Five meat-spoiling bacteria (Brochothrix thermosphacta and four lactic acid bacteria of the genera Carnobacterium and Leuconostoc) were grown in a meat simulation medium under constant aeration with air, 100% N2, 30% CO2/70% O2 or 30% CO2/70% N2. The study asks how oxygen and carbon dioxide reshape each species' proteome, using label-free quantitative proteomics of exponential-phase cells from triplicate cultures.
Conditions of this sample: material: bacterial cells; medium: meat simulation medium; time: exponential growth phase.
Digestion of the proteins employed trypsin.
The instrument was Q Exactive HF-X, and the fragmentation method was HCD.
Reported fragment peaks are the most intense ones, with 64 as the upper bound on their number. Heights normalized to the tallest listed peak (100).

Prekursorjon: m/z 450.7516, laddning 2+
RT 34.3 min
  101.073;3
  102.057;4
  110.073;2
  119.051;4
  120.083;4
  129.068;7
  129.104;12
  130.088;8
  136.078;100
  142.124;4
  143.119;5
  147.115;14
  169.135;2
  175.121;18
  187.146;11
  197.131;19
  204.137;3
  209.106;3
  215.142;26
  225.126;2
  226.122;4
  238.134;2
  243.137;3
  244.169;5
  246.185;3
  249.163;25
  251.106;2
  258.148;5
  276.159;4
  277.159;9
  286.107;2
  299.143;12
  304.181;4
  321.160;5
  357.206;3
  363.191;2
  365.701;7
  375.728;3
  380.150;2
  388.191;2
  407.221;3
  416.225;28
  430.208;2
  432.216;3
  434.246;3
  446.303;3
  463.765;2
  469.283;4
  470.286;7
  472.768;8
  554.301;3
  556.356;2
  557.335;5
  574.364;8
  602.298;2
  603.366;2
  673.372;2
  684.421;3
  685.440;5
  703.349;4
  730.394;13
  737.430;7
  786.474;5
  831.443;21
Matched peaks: y1 +K 147.115, y2 +V 246.185, y4 +SI 446.303, y5 +Q 574.364, y6 +Y 737.430, y1-H2O 129.104, y1-NH3 130.088, y4-NH3^2 215.142, y5-H2O 556.356, y5-NH3 557.335, a2 299.143, immonium Q 101.073, immonium Y 136.078
Proposed sequence: YYQSIVK
Match probability: 99%
Theoretical neutral mass: 899.4753 Da; Precursor error: +14.8 ppm; Cleavages seen: 5 of 6; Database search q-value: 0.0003; Observed mass: 899.489 Da; Residues the ladder does not order: S4-I5